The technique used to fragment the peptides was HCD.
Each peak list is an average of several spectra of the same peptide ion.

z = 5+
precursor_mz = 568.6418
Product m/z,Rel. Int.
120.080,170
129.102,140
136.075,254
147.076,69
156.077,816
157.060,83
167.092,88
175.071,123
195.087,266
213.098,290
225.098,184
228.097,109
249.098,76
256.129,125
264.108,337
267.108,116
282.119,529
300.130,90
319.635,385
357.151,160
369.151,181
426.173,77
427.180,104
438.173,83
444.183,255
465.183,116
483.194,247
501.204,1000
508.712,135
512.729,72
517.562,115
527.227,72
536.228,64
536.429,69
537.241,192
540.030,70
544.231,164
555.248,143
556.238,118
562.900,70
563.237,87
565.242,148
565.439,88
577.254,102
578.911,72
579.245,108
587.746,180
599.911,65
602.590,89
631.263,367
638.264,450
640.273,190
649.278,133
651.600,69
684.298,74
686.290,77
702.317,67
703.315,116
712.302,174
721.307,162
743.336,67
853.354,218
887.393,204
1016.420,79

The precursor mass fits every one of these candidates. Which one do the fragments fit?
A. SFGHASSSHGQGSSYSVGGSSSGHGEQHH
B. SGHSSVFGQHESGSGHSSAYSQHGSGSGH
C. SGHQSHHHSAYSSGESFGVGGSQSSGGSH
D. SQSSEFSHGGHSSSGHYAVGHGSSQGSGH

Selected: B, SGHSSVFGQHESGSGHSSAYSQHGSGSGH.

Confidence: 99%
Peak annotations:
120.08,immonium F
136.08,immonium Y
147.08,int SS-CO
156.08,y1+
157.06,int SS-H2O
175.07,int SS
195.09,y2-H2O+
213.10,y2+
225.10,int HS
249.10,int HE-H2O
264.11,b3-H2O+
267.11,int HE
282.12,b3+
300.13,y3+
319.64,y7++
357.15,y4+
369.15,b4+
426.17,y5-H2O+
427.18,y9++
438.17,b5-H2O+
444.18,y5+
483.19,y6-H2O+
501.20,y6+
508.71,y10++
512.73,b10++
537.24,b6-H2O+
544.23,y11++
555.25,b6+
562.90,y18+++
563.24,y18+++ isotope
565.24,p-NH3^5
565.44,p-NH3^5 isotope
577.25,b11++
587.75,y12++
631.26,y13++
638.26,y7+
640.27,b13-H2O++
649.28,b13++
651.60,y20+++
702.32,b7+
712.30,b15-H2O++
721.31,b15++
853.35,y9+
887.39,b9+
1016.42,y10+